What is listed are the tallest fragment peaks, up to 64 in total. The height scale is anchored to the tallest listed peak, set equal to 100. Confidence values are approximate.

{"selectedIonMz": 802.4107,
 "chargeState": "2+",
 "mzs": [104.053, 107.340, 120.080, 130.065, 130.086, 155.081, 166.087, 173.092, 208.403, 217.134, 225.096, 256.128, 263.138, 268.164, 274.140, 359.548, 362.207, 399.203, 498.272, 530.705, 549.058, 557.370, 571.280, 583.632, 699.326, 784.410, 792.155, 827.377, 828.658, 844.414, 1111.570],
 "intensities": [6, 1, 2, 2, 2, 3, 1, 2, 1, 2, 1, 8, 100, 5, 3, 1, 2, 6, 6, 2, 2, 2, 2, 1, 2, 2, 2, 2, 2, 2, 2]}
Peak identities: 166.087 = y1+, 263.138 = y2+, 362.207 = y3+, 274.140 = b3+, 844.414 = b8+, 1111.570 = b11+, 256.128 = b3-H2O+, 699.326 = b7-NH3+, 155.081 = int PG, 268.164 = int PGL, 399.203 = int PGLM, 498.272 = int PGLMV, 104.053 = imm M, 120.080 = imm F
Call: SSVLSNQQPGLMVPF
Assignment confidence: 90%
Mods: none; Explained intensity: 84%; Bonds covered: 6 of 14; From protein: Protein transport protein Sec24A (SEC24A, O95486); Location: 880-894; Precursor neutral mass: 1602.807 Da; Termini: one end was not made by the enzyme

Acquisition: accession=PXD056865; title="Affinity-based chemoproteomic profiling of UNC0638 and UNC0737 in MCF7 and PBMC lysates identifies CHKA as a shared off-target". The sample is from Homo sapiens. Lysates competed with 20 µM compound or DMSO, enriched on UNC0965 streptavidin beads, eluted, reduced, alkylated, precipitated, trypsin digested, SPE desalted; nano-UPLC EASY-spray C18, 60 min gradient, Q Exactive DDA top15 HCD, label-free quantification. Conditions of this sample: strain: peripheral blood mononuclear cells; material: whole cell lysate; extract: affinity pull-down on immobilised UNC0965 (biotinylated UNC0638). Protease for the digest: trypsin. Data were collected on Q Exactive. The software merged each recognised isotope cluster into one peak at charge 1.